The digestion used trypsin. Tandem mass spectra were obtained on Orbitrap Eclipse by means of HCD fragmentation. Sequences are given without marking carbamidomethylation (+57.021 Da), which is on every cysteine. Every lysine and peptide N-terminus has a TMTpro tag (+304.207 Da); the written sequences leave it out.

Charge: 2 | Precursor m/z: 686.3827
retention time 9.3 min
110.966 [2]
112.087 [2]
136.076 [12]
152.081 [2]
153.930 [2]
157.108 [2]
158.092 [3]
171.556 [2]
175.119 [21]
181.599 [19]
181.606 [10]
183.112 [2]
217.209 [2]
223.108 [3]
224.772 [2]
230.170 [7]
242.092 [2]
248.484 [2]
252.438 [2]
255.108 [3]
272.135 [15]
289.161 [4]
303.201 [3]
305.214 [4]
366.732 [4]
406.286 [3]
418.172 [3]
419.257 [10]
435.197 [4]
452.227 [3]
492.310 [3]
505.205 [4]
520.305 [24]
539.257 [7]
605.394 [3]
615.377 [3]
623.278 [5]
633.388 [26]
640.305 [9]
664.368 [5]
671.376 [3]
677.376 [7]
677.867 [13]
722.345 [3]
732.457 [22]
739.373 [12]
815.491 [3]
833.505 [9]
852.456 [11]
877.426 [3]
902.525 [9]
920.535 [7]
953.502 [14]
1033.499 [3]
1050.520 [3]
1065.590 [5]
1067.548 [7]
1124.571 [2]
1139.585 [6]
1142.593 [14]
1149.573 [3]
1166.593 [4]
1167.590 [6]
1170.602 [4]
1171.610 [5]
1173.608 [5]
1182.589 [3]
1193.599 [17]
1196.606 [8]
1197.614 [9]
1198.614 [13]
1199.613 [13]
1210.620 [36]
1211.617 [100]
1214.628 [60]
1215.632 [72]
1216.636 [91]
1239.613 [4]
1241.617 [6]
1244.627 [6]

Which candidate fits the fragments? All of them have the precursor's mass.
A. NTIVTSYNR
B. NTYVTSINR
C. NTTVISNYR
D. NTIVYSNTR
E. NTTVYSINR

A, peptide NTIVTSYNR.

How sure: 0.99
Ions assigned: 175.119: y1, 289.161: y2, 452.227: y3, 539.257: y4, 640.305: y5, 739.373: y6, 852.456: y7, 953.502: y8, 419.257: b1, 520.305: b2, 633.388: b3, 732.457: b4, 833.505: b5, 920.535: b6, 157.108: y1-H2O, 158.092: y1-NH3, 272.135: y2-NH3, 435.197: y3-NH3, 623.278: y5-NH3, 722.345: y6-NH3, 615.377: b3-H2O, 815.491: b5-H2O, 902.525: b6-H2O, 1065.590: b7-H2O, 492.310: a2, 605.394: a3, 677.376: p-H2O++, 677.867: p-NH3++, 112.087: immonium R-NH3, 136.076: immonium Y, 305.214: cleaved tag